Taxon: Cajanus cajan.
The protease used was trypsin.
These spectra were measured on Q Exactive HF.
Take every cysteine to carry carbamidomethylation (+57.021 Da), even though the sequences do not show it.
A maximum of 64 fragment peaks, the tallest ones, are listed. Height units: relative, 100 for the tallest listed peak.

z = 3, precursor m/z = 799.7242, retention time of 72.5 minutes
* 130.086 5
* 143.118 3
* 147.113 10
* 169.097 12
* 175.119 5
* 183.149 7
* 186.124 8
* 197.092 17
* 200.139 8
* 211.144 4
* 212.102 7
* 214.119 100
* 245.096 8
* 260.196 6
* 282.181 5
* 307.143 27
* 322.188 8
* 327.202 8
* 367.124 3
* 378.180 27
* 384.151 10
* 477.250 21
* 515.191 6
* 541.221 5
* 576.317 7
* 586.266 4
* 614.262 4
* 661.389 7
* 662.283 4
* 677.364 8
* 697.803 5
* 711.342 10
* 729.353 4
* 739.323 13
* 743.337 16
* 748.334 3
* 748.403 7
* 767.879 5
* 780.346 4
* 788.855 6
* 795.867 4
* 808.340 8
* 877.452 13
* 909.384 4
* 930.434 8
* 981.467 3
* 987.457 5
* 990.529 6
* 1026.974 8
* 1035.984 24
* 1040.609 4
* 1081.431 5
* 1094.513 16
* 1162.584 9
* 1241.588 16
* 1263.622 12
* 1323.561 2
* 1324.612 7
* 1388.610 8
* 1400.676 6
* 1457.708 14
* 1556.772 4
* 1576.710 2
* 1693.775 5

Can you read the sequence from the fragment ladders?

The precursor appears at m/z 799.7242 with charge 3+; its neutral mass is 2396.151 Da.

y fragments, read from the C-terminus, starting with one water and one proton (19.018):
y1 147.113: +128.095 = K
y2 307.143: +160.030 = C(+57.02)
y3 378.180: +71.037 = A
y4 477.250: +99.070 = V
y5 576.317: +99.067 = V
y6 677.364: +101.047 = T
y7 748.403: +71.039 = A
y8 877.452: +129.049 = E
y9 990.529: +113.077 = L/I
y11 1162.584: +172.055 = a gap, perhaps D + G
y12 1263.622: +101.038 = T
y13 1400.676: +137.054 = H
y14 1457.708: +57.032 = G
y15 1556.772: +99.064 = V
From the final y ion to the full peptide (MH+): 840.39 = an unresolved gap

Series: b; read from: N-terminus; start: a proton (1.007):
b2 214.119: +213.112 = a gap, perhaps G + R, or N + V
b3 327.202: +113.083 = L/I

The complement of y 1556.772 lies 514.19 from b 327.202: an unresolved gap

Putting the steps together: <213.112>L<514.19>VGHT<172.055>LEATVVACK. This is not a full sequence. I and L are not distinguished.

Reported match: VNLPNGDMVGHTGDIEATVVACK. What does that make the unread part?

VN weighs 213.111, for the gap of 213.112.
PNGDM weighs 514.185, for the gap of 514.19.
GD weighs 172.048, for the gap of 172.055.
Its calculated mass is 2396.146 Da, and the precursor gives 2396.151.

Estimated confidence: very strong, 99%
Identified fragments: b2 (214.12); y2 (307.14); y3 (378.18); y20++ (1035.98); y4 (477.25); b2-NH3 (197.09); y14 (1457.71); y8 (877.45); y12 (1263.62); y1 (147.11); int(PNGD) (384.15); y11 (1162.58); y20-H2O++ (1026.97); y18++ (930.43); a2 (186.12); y6 (677.36); b3 (327.20); int(PN) (212.10); y5 (576.32); y7 (748.40); y9 (990.53); y13 (1400.68); int(PNGDM) (515.19); y19++ (987.46); y1-NH3 (130.09); y14++ (729.35); y15 (1556.77); int(PNGDMV) (614.26)
Probable co-eluting peptide: LPM[Oxidation]FGCTDSSQVLK (2+, m/z 799.88): b2 (211.14); y2 (260.20); y6 (661.39); y10 (1094.51); y11 (1241.59); y12 (1388.61)